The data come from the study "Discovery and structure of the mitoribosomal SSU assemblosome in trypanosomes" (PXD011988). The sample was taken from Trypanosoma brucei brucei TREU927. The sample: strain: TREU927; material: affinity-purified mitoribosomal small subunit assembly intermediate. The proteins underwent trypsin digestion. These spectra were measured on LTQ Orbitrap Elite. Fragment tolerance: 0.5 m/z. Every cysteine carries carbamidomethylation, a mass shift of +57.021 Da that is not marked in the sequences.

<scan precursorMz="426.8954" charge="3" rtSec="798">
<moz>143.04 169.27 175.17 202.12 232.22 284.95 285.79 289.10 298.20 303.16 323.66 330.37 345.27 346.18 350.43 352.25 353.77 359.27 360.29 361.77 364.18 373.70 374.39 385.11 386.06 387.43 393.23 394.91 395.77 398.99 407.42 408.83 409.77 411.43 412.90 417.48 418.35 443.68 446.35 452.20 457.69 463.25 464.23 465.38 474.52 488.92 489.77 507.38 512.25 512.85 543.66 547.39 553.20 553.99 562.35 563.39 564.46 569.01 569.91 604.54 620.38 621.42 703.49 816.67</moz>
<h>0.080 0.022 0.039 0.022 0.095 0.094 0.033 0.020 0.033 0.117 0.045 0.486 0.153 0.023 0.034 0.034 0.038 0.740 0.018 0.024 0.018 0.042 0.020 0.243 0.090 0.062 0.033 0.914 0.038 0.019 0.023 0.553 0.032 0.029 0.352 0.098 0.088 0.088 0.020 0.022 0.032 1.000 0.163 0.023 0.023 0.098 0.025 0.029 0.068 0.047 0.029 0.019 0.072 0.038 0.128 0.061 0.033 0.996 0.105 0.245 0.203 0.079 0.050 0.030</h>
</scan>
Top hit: AAIHLGGPVCQR
Match probability: 0.99
Competing matches: none
Chemical formula: C54H91N19O15S; Calculated mass: 1277.6663 Da; Precursor mass error: -1.5 ppm; Cleavages seen: 9 of 11; From protein: ADP-ribosylglycohydrolase (Tb11.01.3710, Q382Z4); Residues: 290-301; Order not shown by the fragments: L5-G7
Identified fragments:
* 143.04 = b_2
* 175.17 = y_1
* 232.22 = y_3(2+)
* 303.16 = y_2
* 330.37 = y_5(2+)
* 393.23 = b_4
* 408.83 = b_9(2+)
* 443.68 = y_8(2+)
* 463.25 = y_3
* 464.23 = y_3+i
* 488.92 = b_10(2+)
* 512.25 = y_9(2+)
* 562.35 = y_4
* 569.01 = y_10(2+)
* 604.54 = y_11(2+)
* 620.38 = b_7
* 621.42 = b_7+i